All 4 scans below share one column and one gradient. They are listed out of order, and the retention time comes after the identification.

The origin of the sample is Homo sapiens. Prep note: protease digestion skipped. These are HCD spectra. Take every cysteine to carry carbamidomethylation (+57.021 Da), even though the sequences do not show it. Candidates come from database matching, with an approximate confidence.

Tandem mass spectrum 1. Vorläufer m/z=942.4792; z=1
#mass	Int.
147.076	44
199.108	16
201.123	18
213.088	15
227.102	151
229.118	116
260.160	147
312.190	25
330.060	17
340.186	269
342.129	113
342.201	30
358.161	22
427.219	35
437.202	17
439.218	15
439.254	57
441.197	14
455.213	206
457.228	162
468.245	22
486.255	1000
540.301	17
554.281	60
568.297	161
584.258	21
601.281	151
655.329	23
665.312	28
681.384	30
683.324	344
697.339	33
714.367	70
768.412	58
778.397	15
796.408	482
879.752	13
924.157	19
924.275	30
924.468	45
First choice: VEIDPEIQ
Est. probability: 0.90
Alternative assignments: VELDPEIQ (prob. 0.05)
Mass alone cannot separate the I and L versions.
Fragment annotation for the leading candidate: 486.26 = y4; 796.41 = b7; 683.32 = b6; 340.19 = internal-PEI; 455.21 = internal-EIDP; 457.23 = b4; 227.10 = internal-PE; 601.28 = y5; 260.16 = y2; 229.12 = b2; 342.13 = internal-DPE; 714.37 = y6; 554.28 = b5; 768.41 = a7; 924.47 = prec-H2O; 147.08 = y1; 697.34 = y6-NH3; 342.20 = b3; 665.31 = b6-H2O; 655.33 = a6; 358.16 = internal-EID; 468.25 = y4-H2O; 584.26 = y5-NH3; 201.12 = a2; 199.11 = internal-PE-CO; 439.22 = b4-H2O; 213.09 = internal-DP; 778.40 = b7-H2O
Retention time: 19.3 min

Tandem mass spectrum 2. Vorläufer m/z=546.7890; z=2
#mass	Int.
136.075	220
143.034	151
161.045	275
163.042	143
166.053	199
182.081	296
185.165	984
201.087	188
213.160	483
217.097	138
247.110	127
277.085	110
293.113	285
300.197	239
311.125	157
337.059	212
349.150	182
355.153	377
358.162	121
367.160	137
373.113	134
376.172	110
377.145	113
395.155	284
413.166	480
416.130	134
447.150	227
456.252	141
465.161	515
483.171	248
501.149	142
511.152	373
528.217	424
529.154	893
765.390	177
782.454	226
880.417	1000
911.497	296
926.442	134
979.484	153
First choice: LVDQRVAEY
Est. probability: 0.99
Alternative assignments: none close
Fragment annotation: 880.42 = y7; 185.17 = a2; 213.16 = b2; 911.50 = b8; 182.08 = y1; 293.11 = y2-H2O; 782.45 = b7; 136.08 = immonium Y; 201.09 = internal-AE; 765.39 = y6; 311.13 = y2; 979.48 = y8
Retention time: 12.5 min

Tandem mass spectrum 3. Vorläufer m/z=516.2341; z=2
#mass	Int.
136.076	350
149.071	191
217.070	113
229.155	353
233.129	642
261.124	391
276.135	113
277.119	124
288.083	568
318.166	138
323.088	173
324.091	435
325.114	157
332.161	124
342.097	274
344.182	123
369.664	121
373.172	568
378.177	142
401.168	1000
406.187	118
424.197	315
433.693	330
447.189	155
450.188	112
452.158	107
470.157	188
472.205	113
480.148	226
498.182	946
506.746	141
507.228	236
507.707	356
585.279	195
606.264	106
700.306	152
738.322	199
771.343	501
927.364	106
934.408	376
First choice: PYADGPHQF
Est. probability: 0.99
Alternative assignments: none close
Fragment annotation: 233.13 = a2; 771.34 = y7; 261.12 = b2; 934.41 = y8; 136.08 = immonium Y; 433.69 = b8++; 507.23 = prec-H2O++; 738.32 = b7; 585.28 = y5; 447.19 = b4; 700.31 = y6; 332.16 = b3; 277.12 = y2-NH3; 369.66 = b7++; 276.14 = y2-H2O
Retention time: 12.2 min

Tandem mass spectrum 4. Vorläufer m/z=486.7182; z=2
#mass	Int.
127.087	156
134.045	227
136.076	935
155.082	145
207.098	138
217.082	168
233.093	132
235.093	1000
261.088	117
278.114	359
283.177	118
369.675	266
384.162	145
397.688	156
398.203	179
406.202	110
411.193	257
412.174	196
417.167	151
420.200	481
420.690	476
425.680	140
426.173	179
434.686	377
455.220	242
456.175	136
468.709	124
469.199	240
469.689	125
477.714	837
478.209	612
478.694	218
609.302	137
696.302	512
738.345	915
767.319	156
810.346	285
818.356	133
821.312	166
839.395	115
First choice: GPKDGPGETD
Est. probability: 0.99
Alternative assignments: none close
Fragment annotation: 235.09 = y2; 738.35 = b8; 477.71 = prec-H2O++; 478.21 = prec-NH3++; 420.20 = b9++; 369.68 = b8++; 411.19 = b9-H2O++; 134.05 = y1; 398.20 = b4; 217.08 = y2-H2O; 127.09 = a2; 155.08 = b2; 609.30 = b7; 818.36 = y8; 283.18 = b3; 839.40 = b9
Retention time: 6.0 min